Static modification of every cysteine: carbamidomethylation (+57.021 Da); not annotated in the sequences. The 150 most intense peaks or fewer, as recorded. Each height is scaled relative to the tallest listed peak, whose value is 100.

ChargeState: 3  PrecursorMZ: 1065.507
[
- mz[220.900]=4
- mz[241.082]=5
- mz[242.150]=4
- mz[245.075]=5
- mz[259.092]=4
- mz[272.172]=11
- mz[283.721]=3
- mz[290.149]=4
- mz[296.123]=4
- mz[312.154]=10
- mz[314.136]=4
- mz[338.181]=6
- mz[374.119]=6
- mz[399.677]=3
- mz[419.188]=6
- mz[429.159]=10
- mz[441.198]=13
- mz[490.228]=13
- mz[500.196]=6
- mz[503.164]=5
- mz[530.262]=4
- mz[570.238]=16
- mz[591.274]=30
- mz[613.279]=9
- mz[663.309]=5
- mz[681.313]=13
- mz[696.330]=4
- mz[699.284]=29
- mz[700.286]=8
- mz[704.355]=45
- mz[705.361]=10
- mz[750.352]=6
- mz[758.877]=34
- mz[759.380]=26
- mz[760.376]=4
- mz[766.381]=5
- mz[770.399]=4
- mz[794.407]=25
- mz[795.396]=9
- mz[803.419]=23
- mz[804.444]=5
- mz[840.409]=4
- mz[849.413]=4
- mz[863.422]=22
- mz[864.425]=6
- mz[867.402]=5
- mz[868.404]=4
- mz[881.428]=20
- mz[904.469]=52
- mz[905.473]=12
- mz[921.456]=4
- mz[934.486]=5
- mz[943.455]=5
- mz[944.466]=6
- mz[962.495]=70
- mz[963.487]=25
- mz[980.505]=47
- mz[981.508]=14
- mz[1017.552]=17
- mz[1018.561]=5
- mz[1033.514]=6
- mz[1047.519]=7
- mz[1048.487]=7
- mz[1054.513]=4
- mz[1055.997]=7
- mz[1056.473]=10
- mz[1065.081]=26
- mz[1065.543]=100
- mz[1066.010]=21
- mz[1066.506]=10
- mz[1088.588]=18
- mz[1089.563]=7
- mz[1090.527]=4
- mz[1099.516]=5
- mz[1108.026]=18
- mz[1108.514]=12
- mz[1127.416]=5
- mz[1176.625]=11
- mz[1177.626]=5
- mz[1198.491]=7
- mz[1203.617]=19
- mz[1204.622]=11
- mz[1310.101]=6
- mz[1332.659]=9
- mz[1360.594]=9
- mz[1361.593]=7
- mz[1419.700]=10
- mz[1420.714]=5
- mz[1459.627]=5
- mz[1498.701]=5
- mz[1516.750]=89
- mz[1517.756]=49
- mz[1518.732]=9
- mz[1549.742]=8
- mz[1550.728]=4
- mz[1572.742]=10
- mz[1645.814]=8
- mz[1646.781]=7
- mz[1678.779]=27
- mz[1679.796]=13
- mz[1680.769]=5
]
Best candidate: ISHLDDLSVPVDEEEPSEDALTVLTAEDR (99%)
Formula: C135H216N34O55 | Calculated mass: 3193.5150 Da | Cleavages seen: 20 of 28 | Order taken from the database: I1-H3, L4-D6, P10-V11, D12-E14, D28-R29
Assigned peaks: 241.082 is internal-EE-H2O, 245.075 is internal-DE, 259.092 is internal-EE, 290.149 is y2, 296.123 is internal-EPS-H2O, 312.154 is internal-PVD, 314.136 is internal-EPS, 338.181 is b3, 374.119 is internal-DEE, 419.188 is y3, 429.159 is internal-PSED, 441.198 is internal-PVDE, 490.228 is y4, 500.196 is internal-PSEDA, 503.164 is internal-DEEE, 570.238 is internal-PVDEE, 591.274 is y5, 613.279 is internal-PSEDAL, 663.309 is b6-H2O, 681.313 is b6, 699.284 is internal-PVDEEE, 700.286 is internal-PVDEEE 13C, 704.355 is y6, 705.361 is y6 13C, 750.352 is y14-NH3++, 758.877 is y14++, 759.380 is y14++ 13C, 766.381 is b14-H2O++, 794.407 is b7, 803.419 is y7, 863.422 is b8-H2O, 864.425 is b8-H2O 13C, 881.428 is b8, 904.469 is y8, 905.473 is y8 13C, 943.455 is y17-H2O++, 962.495 is b9-H2O, 980.505 is b9, 981.508 is b9 13C, 1017.552 is y9, 1018.561 is y9 13C, 1088.588 is y10, 1099.516 is y20-NH3++, 1108.026 is y20++, 1176.625 is b11, 1177.626 is b11 13C, 1203.617 is y11, 1204.622 is y11 13C, 1332.659 is y12, 1419.700 is y13, 1420.714 is y13 13C, 1516.750 is y14, 1517.756 is y14 13C, 1549.742 is b14, 1645.814 is y15, 1678.779 is b15, 1679.796 is b15 13C

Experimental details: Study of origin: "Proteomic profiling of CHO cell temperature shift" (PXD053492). Origin (species): Cricetulus griseus. Experimental condition: strain: CHO-K1 (monoclonal antibody producing); material: cells; medium: SFM-II; treatment: temperature shift to 31 °C. Protease for the digest: trypsin. Tandem mass spectra were obtained on Orbitrap Eclipse by means of HCD fragmentation.